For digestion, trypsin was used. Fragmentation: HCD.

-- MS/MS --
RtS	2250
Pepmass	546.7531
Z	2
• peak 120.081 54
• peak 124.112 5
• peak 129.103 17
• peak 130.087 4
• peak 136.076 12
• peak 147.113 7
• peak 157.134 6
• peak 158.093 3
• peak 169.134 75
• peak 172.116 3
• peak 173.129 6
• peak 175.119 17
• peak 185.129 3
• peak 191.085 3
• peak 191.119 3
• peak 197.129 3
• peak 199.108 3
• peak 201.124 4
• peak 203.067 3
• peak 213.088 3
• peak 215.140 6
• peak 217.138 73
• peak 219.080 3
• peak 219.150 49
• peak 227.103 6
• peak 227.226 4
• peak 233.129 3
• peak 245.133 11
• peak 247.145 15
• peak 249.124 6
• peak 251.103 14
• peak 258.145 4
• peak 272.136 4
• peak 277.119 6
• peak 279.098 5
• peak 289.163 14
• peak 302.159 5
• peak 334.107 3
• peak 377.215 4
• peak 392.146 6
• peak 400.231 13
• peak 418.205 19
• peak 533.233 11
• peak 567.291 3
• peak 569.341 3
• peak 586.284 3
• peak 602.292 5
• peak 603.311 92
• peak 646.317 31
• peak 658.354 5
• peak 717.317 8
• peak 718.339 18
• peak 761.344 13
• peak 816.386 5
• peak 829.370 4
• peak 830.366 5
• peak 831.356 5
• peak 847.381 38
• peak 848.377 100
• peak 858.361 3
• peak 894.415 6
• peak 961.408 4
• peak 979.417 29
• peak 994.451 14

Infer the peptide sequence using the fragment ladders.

Precursor (2+) at m/z 546.7531: neutral mass 1091.492 Da.

y series, read from the C-terminus, beginning at water plus a proton (19.018):
y1 175.119: +156.101 = R
y2 289.163: +114.044 = N
y3 418.205: +129.042 = E
y4 533.233: +115.028 = D
y5 646.317: +113.084 = L/I
y6 761.344: +115.027 = D
y7 848.377: +87.033 = S
y8 979.417: +131.040 = M
From the last y ion to the whole peptide (MH+): 113.08 = L/I

Peptide matched to the spectrum: IMSDLDENR, computed mass 1091.492 Da. Caveat: nothing in these steps tells L from I.

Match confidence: 0.99
Marked peaks: 158.093 is y1-17 | 175.119 is y1 | 217.138 is a2 | 245.133 is b2 | 272.136 is y2-17 | 289.163 is y2 | 334.107 is MSD internal | 418.205 is y3 | 533.233 is y4 | 646.317 is y5 | 761.344 is y6 | 830.366 is y7-18 | 831.356 is y7-17 | 848.377 is y7 | 961.408 is y8-18 | 979.417 is y8